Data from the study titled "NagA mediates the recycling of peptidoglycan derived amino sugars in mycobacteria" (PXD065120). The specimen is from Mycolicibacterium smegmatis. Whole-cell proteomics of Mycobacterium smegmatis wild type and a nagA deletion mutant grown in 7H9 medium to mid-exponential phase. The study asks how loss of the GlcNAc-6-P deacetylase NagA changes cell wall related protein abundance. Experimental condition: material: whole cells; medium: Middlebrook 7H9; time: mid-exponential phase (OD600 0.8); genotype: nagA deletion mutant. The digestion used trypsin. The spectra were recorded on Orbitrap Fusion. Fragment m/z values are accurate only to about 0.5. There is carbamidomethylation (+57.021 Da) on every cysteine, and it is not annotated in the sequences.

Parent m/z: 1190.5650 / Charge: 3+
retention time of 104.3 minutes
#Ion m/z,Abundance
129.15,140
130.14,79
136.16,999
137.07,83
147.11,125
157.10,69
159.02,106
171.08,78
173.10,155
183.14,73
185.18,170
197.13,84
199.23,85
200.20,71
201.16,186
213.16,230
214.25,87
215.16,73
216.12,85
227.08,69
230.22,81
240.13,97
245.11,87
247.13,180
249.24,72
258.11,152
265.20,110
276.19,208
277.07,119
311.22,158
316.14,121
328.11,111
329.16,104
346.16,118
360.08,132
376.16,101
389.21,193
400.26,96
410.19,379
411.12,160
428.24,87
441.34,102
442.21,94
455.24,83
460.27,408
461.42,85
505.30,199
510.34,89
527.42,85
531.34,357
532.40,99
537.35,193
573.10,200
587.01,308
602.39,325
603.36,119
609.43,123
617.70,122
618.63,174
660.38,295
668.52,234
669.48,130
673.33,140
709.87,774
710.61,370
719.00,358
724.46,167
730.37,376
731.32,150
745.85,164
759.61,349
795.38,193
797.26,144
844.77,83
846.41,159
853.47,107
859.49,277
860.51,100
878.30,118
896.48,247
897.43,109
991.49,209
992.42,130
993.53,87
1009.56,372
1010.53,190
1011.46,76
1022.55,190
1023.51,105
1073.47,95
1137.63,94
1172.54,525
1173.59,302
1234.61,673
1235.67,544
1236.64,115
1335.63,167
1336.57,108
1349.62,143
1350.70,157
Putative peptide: VSGDLHDATLYYTVLGASLDEDPDYEGAAAALEK, near certain
Modifications: none
Chemical formula: C157H237N37O58
Error: -0.0 ppm
Matched intensity: 53%
Cleavages seen: 21 of 33
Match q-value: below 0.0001
Residues the ladder does not order: V1-D7, V14-G16, A17-E21
Fragment matches:
m/z 136.16: immonium Y
m/z 1234.61: y12
m/z 1235.67: y12 isotope
m/z 1172.54: b11
m/z 460.27: y4
m/z 730.37: y8
m/z 1009.56: b10
m/z 719.00: b13 2+
m/z 531.34: y5
m/z 602.39: y6
m/z 587.01: b11 2+
m/z 1173.59: b11 isotope
m/z 859.49: y9
m/z 896.48: b9
m/z 668.52: b12 2+
m/z 991.49: b10-H2O
m/z 276.19: y2
m/z 505.30: b10 2+
m/z 795.38: b8
m/z 389.21: y3
m/z 1022.55: y10
m/z 1010.53: b10 isotope
m/z 724.46: b7
m/z 1335.63: b12
m/z 731.32: y8 isotope
m/z 1349.62: y13
m/z 673.33: y7
m/z 129.15: y1-H2O
m/z 992.42: b10-H2O isotope
m/z 147.11: y1
m/z 603.36: y6 isotope
m/z 1336.57: b12 isotope
m/z 853.47: b16 2+
m/z 1023.51: y10 isotope
m/z 860.51: y9 isotope
m/z 532.40: y5 isotope
m/z 1137.63: y11
m/z 216.12: a3
m/z 461.42: y4 isotope
m/z 227.08: b3-NH3